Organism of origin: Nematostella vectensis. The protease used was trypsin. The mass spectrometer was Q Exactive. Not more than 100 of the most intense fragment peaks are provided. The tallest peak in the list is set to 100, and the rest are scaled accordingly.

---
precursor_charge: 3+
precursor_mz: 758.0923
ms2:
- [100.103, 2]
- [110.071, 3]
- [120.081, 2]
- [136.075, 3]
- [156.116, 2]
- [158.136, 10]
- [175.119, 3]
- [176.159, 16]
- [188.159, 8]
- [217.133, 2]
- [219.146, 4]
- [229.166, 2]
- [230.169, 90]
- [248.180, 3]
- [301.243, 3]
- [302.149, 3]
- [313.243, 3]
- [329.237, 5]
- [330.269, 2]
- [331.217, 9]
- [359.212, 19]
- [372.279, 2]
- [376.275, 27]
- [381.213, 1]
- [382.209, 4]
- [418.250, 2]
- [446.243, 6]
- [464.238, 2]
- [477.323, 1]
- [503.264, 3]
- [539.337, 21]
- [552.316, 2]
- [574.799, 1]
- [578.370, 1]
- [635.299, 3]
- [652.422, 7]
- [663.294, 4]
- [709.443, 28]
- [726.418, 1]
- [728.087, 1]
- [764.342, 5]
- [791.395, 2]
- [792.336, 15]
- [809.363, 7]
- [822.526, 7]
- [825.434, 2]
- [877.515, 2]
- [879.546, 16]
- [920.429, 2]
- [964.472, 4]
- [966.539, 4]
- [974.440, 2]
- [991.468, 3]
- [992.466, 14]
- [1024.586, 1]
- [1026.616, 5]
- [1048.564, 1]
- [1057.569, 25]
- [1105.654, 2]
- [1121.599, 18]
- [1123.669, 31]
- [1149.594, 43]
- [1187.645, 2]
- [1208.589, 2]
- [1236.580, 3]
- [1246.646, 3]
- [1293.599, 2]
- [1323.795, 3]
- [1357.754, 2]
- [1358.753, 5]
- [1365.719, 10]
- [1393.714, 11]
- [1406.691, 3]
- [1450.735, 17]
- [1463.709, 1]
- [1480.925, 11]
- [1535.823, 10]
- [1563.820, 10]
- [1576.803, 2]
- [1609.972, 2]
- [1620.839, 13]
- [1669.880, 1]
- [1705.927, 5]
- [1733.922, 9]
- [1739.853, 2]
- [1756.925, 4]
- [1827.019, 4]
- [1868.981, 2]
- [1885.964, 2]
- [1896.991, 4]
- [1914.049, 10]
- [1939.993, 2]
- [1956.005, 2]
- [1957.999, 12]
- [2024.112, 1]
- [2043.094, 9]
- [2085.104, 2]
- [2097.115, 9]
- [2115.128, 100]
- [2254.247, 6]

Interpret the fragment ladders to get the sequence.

Neutral mass 2271.255 Da (precursor m/z 758.0923, 3+).

y ions: C-terminus first, starting mass water plus a proton (19.018):
y1 376.275: +357.257 = K(+229.16)
y2 539.337: +163.062 = Y
y3 652.422: +113.085 = L/I
y4 709.443: +57.021 = G
y5 822.526: +113.083 = L/I
y6 879.546: +57.020 = G
y7 1026.616: +147.070 = F
y8 1123.669: +97.053 = P
y9 1480.925: +357.256 = K(+229.16)
y10 1609.972: +129.047 = E
y12 1827.019: +217.047 = possibly C(+57.02) + G
y13 1914.049: +87.030 = S
Difference between MH+ and the last y ion: 358.21 = E with the terminal +229.16

Here is the b series, read from the N-terminus and starting from a proton (1.007):
b1 359.212: +358.205 = E with the terminal +229.16
b2 446.243: +87.031 = S
b3 503.264: +57.021 = G
b4 663.294: +160.030 = C(+57.02)
b5 792.336: +129.042 = E
b6 1149.594: +357.258 = K(+229.16)
b7 1246.646: +97.052 = P
b8 1393.714: +147.068 = F
b9 1450.735: +57.021 = G
b10 1563.820: +113.085 = L/I
b11 1620.839: +57.019 = G
b12 1733.922: +113.083 = L/I
b13 1896.991: +163.069 = Y
Remainder from the last b ion to MH+ minus water: 357.26 = K(+229.16)

Spectrum assigned to (+229.16)-ESGC(+57.02)EK(+229.16)PFGLGLYK(+229.16) (calc. 2271.254 Da). Caveat: nothing in these steps tells L from I.

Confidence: secure, 99%
What each peak is:
* 120.081 = imm F
* 136.075 = imm Y
* 230.169 = intact tag
* 302.149 = internal PFG
* 331.217 = a1+
* 359.212 = b1+
* 376.275 = y1+
* 418.250 = a2+
* 446.243 = b2+
* 503.264 = b3+
* 539.337 = y2+
* 635.299 = a4+
* 652.422 = y3+
* 663.294 = b4+
* 709.443 = y4+
* 764.342 = a5+
* 792.336 = b5+
* 822.526 = y5+
* 879.546 = y6+
* 1026.616 = y7+
* 1121.599 = a6+
* 1123.669 = y8+
* 1149.594 = b6+
* 1246.646 = b7+
* 1365.719 = a8+
* 1393.714 = b8+
* 1450.735 = b9+
* 1480.925 = y9+
* 1535.823 = a10+
* 1563.820 = b10+
* 1609.972 = y10+
* 1620.839 = b11+
* 1705.927 = a12+
* 1733.922 = b12+
* 1827.019 = y12+
* 1868.981 = a13+
* 1896.991 = b13+
* 1914.049 = y13+